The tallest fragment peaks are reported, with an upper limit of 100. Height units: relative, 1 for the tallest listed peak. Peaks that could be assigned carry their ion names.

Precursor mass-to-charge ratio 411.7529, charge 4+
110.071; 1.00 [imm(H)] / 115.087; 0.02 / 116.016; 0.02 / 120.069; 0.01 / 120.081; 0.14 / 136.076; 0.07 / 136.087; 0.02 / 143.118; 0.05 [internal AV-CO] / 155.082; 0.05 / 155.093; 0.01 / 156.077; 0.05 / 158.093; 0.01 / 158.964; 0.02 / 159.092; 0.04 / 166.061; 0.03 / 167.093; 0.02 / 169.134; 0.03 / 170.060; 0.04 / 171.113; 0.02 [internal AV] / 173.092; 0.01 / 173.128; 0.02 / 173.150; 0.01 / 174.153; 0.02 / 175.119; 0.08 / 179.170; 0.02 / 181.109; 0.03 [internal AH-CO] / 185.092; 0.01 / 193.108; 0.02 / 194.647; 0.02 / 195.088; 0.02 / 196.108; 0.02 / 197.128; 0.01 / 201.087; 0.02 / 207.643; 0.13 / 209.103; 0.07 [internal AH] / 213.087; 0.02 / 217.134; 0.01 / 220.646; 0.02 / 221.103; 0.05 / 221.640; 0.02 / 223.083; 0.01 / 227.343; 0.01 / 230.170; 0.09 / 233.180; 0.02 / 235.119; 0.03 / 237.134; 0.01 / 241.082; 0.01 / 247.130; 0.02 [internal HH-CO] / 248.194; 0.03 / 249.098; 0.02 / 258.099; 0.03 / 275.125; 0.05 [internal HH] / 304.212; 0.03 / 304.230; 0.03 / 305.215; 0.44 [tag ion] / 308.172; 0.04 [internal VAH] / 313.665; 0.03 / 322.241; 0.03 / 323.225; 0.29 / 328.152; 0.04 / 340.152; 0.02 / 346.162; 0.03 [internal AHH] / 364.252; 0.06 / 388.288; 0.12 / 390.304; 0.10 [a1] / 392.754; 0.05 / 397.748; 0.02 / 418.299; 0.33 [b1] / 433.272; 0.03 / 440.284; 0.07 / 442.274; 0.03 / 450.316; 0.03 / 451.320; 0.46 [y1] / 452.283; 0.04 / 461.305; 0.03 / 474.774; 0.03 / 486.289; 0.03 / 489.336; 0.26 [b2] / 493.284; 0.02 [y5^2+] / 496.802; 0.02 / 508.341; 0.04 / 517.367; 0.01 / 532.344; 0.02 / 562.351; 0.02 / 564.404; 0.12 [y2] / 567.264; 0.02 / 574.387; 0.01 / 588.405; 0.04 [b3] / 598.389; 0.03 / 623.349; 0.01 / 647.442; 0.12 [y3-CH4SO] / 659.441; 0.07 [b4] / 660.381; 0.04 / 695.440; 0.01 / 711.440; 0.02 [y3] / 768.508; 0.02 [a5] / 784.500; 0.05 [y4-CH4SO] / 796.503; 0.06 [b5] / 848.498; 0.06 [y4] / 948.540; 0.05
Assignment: (+304.21)-LAVAHHM(+15.99)IK(+304.21) - 0.99
PTMs: a TMTpro tag on the N-terminus, oxidation on M7 and a TMTpro tag on K9
Precursor mass error: -0.8 ppm
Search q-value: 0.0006
Observed mass: 1642.982 Da

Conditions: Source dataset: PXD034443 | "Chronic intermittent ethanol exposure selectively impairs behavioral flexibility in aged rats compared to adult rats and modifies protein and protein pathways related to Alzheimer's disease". Sample from Rattus norvegicus. The peptides come from proteins digested with trypsin. The mass spectrometer was Q Exactive HF.